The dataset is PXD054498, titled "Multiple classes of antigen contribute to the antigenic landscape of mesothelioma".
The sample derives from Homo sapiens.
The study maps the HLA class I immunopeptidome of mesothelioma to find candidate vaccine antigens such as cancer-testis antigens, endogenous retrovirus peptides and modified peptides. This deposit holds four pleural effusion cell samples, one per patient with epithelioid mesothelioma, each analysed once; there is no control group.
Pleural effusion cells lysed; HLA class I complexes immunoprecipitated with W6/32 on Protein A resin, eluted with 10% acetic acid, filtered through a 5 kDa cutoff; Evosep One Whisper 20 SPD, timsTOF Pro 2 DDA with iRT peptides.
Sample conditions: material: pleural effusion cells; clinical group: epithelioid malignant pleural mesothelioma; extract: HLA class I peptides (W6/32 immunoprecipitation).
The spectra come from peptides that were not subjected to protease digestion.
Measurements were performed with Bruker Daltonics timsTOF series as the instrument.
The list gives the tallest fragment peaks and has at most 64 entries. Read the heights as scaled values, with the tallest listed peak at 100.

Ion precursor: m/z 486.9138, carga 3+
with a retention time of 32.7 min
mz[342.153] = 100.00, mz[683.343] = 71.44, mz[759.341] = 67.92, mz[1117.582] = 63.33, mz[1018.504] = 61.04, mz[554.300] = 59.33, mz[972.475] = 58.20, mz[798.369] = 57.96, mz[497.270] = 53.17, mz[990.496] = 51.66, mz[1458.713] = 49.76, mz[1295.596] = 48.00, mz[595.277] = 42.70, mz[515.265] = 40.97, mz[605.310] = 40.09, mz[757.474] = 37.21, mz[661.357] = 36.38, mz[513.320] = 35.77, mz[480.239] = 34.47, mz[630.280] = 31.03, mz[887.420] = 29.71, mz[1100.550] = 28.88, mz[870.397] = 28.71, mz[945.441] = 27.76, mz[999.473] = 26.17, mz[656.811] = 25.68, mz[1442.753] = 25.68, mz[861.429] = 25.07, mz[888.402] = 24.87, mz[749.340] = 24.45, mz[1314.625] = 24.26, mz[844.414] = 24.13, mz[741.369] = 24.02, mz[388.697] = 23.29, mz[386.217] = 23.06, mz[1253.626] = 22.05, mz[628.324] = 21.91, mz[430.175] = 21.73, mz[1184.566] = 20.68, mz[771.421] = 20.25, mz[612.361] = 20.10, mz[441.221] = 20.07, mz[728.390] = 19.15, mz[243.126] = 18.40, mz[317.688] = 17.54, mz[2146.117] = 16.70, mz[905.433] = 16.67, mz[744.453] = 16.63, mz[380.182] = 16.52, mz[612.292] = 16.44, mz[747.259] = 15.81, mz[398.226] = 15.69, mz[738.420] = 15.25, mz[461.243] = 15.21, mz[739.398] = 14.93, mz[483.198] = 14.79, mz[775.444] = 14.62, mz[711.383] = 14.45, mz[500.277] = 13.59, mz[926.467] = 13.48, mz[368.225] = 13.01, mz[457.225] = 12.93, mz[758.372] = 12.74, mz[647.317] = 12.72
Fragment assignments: 342.153 = y2 | 368.225 = b3-NH3 | 380.182 = b6-NH3 2+ | 388.697 = b6 2+ | 441.221 = y3 | 457.225 = internal DELV | 497.270 = b4-NH3 | 554.300 = y4 | 656.811 = y10-H2O 2+ | 661.357 = b5 | 683.343 = y5 | 758.372 = b6-H2O | 798.369 = y6 | 887.420 = b7-H2O | 888.402 = b7-NH3 | 905.433 = b7 | 945.441 = y7 | 1018.504 = b8 | 1100.550 = b9-NH3 | 1117.582 = b9 | 1184.566 = y9-H2O | 1458.713 = precursor
First choice: KQKEFDELVHW - secure
Molecular formula: C68H99N17O19 | Mass error: -7.4 ppm | Backbone bonds with an ion: 6 of 10 | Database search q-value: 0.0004 | Organism: Homo sapiens | Measured neutral mass: 1457.720 Da